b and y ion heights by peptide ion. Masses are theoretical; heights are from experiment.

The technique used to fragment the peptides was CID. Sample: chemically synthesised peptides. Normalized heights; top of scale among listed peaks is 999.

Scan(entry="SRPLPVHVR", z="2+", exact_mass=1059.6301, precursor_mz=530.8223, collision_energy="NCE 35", peaks=[
    (175.119,69,"y1"),
    (244.140,267,"b2"),
    (274.187,11,"y2"),
    (276.169,14,"b5++"),
    (304.187,38,"y5++"),
    (394.232,182,"b7++"),
    (409.256,98,"y7++"),
    (411.246,23,"y3"),
    (443.767,58,"b8++"),
    (454.277,52,"b4"),
    (487.306,206,"y8++"),
    (510.315,62,"y4"),
    (551.330,3,"b5"),
    (607.367,170,"y5"),
    (650.398,74,"b6"),
    (720.452,22,"y6"),
    (787.457,76,"b7"),
    (817.504,999,"y7"),
    (886.526,150,"b8"),
    (973.605,8,"y8")
])

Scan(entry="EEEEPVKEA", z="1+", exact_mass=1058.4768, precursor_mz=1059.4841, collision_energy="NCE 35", peaks=[
    (347.193,231,"y3"),
    (388.135,11,"b3"),
    (446.261,24,"y4"),
    (517.178,73,"b4"),
    (543.314,999,"y5"),
    (614.230,44,"b5"),
    (672.356,206,"y6"),
    (713.299,371,"b6"),
    (801.399,383,"y7"),
    (841.394,164,"b7"),
    (930.441,135,"y8"),
    (970.436,933,"b8")
])

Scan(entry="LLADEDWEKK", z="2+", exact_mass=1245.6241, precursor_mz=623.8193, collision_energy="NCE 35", peaks=[
    (227.175,169,"b2"),
    (275.208,142,"y2"),
    (298.213,41,"b3"),
    (404.250,21,"y3"),
    (413.239,102,"b4"),
    (417.703,58,"y6++"),
    (475.217,43,"y7++"),
    (510.735,956,"y8++"),
    (542.282,33,"b5"),
    (550.767,6,"b9++"),
    (567.277,475,"y9++"),
    (590.330,228,"y4"),
    (657.309,109,"b6"),
    (705.357,129,"y5"),
    (834.399,307,"y6"),
    (843.388,34,"b7"),
    (949.426,302,"y7"),
    (972.431,171,"b8"),
    (1020.463,999,"y8"),
    (1100.526,52,"b9"),
    (1133.547,28,"y9")
])

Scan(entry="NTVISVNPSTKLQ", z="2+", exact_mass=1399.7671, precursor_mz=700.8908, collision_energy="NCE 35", peaks=[
    (216.098,34,"b2"),
    (260.160,33,"y2"),
    (315.166,132,"b3"),
    (337.198,2,"y6++"),
    (388.255,52,"y3"),
    (394.219,2,"y7++"),
    (428.250,130,"b4"),
    (443.753,2,"y8++"),
    (487.269,7,"y9++"),
    (489.303,30,"y4"),
    (515.282,38,"b5"),
    (543.811,14,"y10++"),
    (571.314,129,"b11++"),
    (576.335,23,"y5"),
    (593.346,69,"y11++"),
    (614.351,395,"b6"),
    (627.856,123,"b12++"),
    (643.869,17,"y12++"),
    (673.388,457,"y6"),
    (728.394,155,"b7"),
    (787.431,479,"y7"),
    (825.446,9,"b8"),
    (886.499,102,"y8"),
    (912.479,32,"b9"),
    (973.531,362,"y9"),
    (1013.526,59,"b10"),
    (1086.615,240,"y10"),
    (1141.621,189,"b11"),
    (1185.684,37,"y11"),
    (1254.705,999,"b12"),
    (1286.731,1,"y12")
])

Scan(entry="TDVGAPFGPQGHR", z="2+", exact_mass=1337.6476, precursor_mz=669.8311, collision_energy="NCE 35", peaks=[
    (217.082,19,"b2"),
    (312.178,9,"y2"),
    (316.150,11,"b3"),
    (326.170,7,"y6++"),
    (369.199,29,"y3"),
    (373.172,21,"b4"),
    (444.209,148,"b5"),
    (448.230,340,"y8++"),
    (483.749,83,"y9++"),
    (497.258,6,"y4"),
    (512.260,136,"y10++"),
    (541.262,9,"b6"),
    (561.794,563,"y11++"),
    (582.775,3,"b12++"),
    (594.311,81,"y5"),
    (619.307,15,"y12++"),
    (651.332,198,"y6"),
    (688.330,22,"b7"),
    (745.352,14,"b8"),
    (798.401,44,"y7"),
    (842.404,1,"b9"),
    (895.453,999,"y8"),
    (966.490,29,"y9"),
    (970.463,12,"b10"),
    (1023.512,77,"y10"),
    (1027.484,6,"b11"),
    (1122.580,6,"y11"),
    (1164.543,25,"b12"),
    (1237.607,1,"y12")
])

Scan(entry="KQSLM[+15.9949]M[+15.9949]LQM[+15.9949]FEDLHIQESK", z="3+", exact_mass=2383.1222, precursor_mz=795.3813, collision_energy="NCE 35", peaks=[
    (229.142,2,"b4++"),
    (234.145,70,"y2"),
    (246.127,16,"y4++"),
    (257.161,50,"b2"),
    (302.660,22,"b5++"),
    (302.669,22,"y5++"),
    (344.193,32,"b3"),
    (363.187,172,"y3"),
    (371.198,180,"y6++"),
    (376.177,223,"b6++"),
    (427.740,125,"y7++"),
    (432.720,43,"b7++"),
    (457.277,135,"b4"),
    (485.254,107,"y8++"),
    (491.246,280,"y4"),
    (549.775,111,"y9++"),
    (570.267,124,"b9++"),
    (604.312,411,"b5"),
    (604.330,411,"y5"),
    (623.309,146,"y10++"),
    (696.827,181,"y11++"),
    (708.322,201,"b11++"),
    (741.389,713,"y6"),
    (751.348,316,"b6"),
    (765.836,363,"b12++"),
    (817.398,124,"y13++"),
    (822.378,75,"b13++"),
    (854.473,208,"y7"),
    (864.432,144,"b7"),
    (890.907,288,"b14++"),
    (890.916,288,"y14++"),
    (964.434,122,"y15++"),
    (969.500,456,"y8"),
    (992.490,295,"b8"),
    (1020.976,36,"y16++"),
    (1064.492,398,"y17++"),
    (1076.000,999,"b17++"),
    (1098.543,350,"y9"),
    (1119.516,335,"b18++"),
    (1139.526,56,"b9"),
    (1245.611,201,"y10"),
    (1286.594,38,"b10"),
    (1392.646,74,"y11"),
    (1415.637,199,"b11"),
    (1530.664,43,"b12"),
    (1633.789,7,"y13"),
    (1643.748,26,"b13")
])

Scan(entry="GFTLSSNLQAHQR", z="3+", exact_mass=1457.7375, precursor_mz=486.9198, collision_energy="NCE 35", peaks=[
    (152.092,1,"y2++"),
    (175.119,11,"y1"),
    (205.097,55,"b2"),
    (220.622,11,"y3++"),
    (256.140,17,"y4++"),
    (303.178,21,"y2"),
    (306.145,82,"b3"),
    (320.170,11,"y5++"),
    (376.712,35,"y6++"),
    (419.229,198,"b4"),
    (433.733,48,"y7++"),
    (440.236,56,"y3"),
    (506.261,28,"b5"),
    (511.274,51,"y4"),
    (520.765,645,"y9++"),
    (577.307,395,"y10++"),
    (578.791,34,"b11++"),
    (593.293,20,"b6"),
    (627.831,999,"y11++"),
    (639.332,18,"y5"),
    (642.820,19,"b12++"),
    (701.365,9,"y12++"),
    (707.336,6,"b7"),
    (752.416,7,"y6"),
    (820.420,1,"b8"),
    (866.459,1,"y7"),
    (953.491,1,"y8"),
    (1153.607,1,"y10")
])

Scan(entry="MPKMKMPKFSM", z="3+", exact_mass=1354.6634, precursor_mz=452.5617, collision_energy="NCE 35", peaks=[
    (150.058,46,"y1"),
    (179.101,4,"b3++"),
    (229.101,33,"b2"),
    (237.090,45,"y2"),
    (256.630,2,"y4++"),
    (305.157,189,"y5++"),
    (308.669,41,"b5++"),
    (357.195,41,"b3"),
    (370.677,243,"y6++"),
    (374.189,377,"b6++"),
    (384.159,12,"y3"),
    (488.236,42,"b4"),
    (500.245,16,"y8++"),
    (512.254,13,"y4"),
    (560.297,34,"b9++"),
    (564.292,245,"y9++"),
    (603.813,467,"b10++"),
    (609.307,391,"y5"),
    (612.819,999,"y10++"),
    (616.331,181,"b5"),
    (740.347,65,"y6"),
    (747.371,29,"b6"),
    (868.442,13,"y7"),
    (999.482,7,"y8")
])